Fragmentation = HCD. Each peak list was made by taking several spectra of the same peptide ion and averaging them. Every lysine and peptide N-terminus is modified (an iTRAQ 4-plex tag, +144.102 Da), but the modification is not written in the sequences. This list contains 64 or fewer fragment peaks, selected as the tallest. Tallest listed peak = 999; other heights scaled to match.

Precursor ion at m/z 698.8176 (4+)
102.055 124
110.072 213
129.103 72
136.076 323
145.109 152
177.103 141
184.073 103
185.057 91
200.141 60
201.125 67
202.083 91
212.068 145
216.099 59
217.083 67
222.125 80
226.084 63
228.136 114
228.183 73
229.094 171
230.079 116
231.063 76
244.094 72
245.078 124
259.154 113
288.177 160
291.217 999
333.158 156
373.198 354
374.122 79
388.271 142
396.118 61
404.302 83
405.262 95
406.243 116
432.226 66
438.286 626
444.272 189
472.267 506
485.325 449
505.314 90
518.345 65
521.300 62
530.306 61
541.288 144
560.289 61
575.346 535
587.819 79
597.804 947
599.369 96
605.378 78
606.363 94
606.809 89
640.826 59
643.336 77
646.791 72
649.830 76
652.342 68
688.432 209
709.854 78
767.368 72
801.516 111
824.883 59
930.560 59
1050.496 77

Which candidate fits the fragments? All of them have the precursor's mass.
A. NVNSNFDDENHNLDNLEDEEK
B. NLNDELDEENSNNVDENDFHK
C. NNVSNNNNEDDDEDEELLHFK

Answer: C

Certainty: 99%
What each peak is:
  291.217 y(1)
  438.286 y(2)
  575.346 y(3)
  472.267 b(3)
  373.198 b(2)
  110.072 immonium H
  688.432 y(4)
  444.272 a(3)
  229.094 internal NN
  288.177 y(3)++
  145.109 cleaved tag
  541.288 b(4)-H2O
  245.078 internal ED
  102.055 immonium E
  259.154 b(1)
  801.516 y(5)
  184.073 internal SN-H2O
  202.083 internal SN
  374.122 internal EDE
  587.819 y(8)++
  709.854 y(10)++
  643.336 y(9)-H2O++
  231.063 internal DD
  244.094 internal NE
  767.368 y(11)++
  652.342 y(9)++
  217.083 internal ED-CO
  226.084 internal NE-H2O
  521.300 y(7)-H2O++
  530.306 y(7)++
  216.099 internal NE-CO
  824.883 y(12)++
  930.560 y(6)